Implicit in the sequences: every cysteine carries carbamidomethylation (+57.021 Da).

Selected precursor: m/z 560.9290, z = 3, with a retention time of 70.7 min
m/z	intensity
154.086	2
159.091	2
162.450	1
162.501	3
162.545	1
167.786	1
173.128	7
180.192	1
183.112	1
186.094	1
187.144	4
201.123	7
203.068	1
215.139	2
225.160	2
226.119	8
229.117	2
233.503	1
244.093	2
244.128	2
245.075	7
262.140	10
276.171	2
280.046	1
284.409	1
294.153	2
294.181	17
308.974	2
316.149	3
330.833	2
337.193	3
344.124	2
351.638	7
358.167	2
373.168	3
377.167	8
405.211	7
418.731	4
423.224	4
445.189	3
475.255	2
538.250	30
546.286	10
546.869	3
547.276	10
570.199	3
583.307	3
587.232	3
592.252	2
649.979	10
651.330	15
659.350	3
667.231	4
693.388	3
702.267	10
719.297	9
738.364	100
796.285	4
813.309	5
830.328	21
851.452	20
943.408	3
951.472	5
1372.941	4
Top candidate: DKNNDDQISLDEFK
How sure: 99%
Mods: none; Formula: C70H109N19O29; Calculated monoisotopic mass: 1679.7639 Da; Intensity explained: 68%; Cleavages seen: 10 of 13; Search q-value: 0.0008; Observed mass: 1679.765 Da; Peptide ends: one end was not made by the enzyme; Order taken from the database: D1-K2, N4-D5, F13-K14
Fragment assignments: 294.181 (y2), 423.224 (y3), 538.250 (y4), 651.330 (y5), 738.364 (y6), 851.452 (y7), 244.128 (b2), 358.167 (b3), 587.232 (b5), 702.267 (b6), 351.638 (b6^2), 830.328 (b7), 943.408 (b8), 276.171 (y2-H2O), 405.211 (y3-H2O), 226.119 (b2-H2O), 813.309 (b7-NH3), 173.128 (IS-CO internal), 183.112 (IS-H2O internal), 201.123 (IS internal), 229.117 (LD internal), 244.093 (DQ internal), 245.075 (DE internal), 316.149 (SLD internal), 445.189 (SLDE internal)

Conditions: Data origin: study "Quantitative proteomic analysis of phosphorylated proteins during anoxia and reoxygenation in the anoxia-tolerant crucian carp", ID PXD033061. Sample: Carassius carassius. The proteins underwent trypsin digestion. MS/MS acquired on Q Exactive.